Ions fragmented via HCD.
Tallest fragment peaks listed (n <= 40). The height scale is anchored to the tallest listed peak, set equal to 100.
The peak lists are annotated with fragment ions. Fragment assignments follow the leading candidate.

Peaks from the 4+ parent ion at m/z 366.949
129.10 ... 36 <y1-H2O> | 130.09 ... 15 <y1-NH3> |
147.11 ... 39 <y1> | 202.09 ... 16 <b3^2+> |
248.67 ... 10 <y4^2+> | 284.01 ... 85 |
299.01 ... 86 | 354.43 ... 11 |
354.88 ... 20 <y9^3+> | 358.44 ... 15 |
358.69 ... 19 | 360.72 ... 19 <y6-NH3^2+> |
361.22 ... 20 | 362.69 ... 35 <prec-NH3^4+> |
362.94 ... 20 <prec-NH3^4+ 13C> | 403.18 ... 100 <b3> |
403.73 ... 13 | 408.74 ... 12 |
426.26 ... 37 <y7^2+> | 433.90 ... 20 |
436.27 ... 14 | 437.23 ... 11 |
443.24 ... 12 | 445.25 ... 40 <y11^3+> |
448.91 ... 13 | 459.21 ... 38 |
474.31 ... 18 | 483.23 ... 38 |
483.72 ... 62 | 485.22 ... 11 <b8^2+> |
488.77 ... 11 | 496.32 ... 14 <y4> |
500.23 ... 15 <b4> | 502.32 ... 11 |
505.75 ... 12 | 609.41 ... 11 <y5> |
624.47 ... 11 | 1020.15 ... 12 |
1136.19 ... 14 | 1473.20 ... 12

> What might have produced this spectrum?
MRDPNNQLHVIK
Certainty: 99%

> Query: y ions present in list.
y1, y4, y5, y7, y9 and y11.

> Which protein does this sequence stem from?
Trafficking protein particle complex subunit 8 (TRAPPC8, Q9Y2L5), residues 55 to 66.

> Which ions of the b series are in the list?
b3, b4 and b8.